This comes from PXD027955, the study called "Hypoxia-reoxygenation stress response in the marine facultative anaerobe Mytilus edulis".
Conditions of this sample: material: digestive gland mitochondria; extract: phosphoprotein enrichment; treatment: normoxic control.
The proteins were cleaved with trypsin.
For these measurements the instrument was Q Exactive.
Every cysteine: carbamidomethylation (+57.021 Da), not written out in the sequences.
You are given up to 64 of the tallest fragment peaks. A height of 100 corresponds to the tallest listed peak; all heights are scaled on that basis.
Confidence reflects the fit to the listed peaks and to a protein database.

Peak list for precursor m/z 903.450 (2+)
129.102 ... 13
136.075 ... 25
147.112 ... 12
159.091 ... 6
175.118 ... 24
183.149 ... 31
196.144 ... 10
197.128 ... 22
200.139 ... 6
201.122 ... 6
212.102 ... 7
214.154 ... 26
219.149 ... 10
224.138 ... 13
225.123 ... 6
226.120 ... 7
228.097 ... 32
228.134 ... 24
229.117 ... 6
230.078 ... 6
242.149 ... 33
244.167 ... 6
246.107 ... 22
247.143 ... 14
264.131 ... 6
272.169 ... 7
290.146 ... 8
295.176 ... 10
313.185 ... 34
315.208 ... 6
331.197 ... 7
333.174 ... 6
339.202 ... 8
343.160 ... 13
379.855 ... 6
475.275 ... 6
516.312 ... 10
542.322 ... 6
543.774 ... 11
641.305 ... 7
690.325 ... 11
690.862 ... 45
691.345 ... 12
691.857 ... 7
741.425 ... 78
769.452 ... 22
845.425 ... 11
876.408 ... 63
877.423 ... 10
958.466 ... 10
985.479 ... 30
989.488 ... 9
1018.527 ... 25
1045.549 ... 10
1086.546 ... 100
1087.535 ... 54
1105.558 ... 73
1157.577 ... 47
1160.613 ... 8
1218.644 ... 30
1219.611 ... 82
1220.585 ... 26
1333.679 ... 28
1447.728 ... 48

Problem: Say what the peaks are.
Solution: {"175.118": "y1 +R", "290.146": "y2 +D", "516.312": "y4 +LL", "741.425": "y6 +PQ", "1018.527": "y8 +NY", "1105.558": "y9 +S", "1218.644": "y10 +L", "1333.679": "y11 +D", "1447.728": "y12 +N", "246.107": "b3 +SSA", "1087.535": "y9-H2O", "228.097": "b3-H2O", "339.202": "int. PQL", "343.160": "int. LND", "136.075": "Imm-Y"}

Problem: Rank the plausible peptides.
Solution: SSALNDLSNYPQLLDR
Certainty: 99%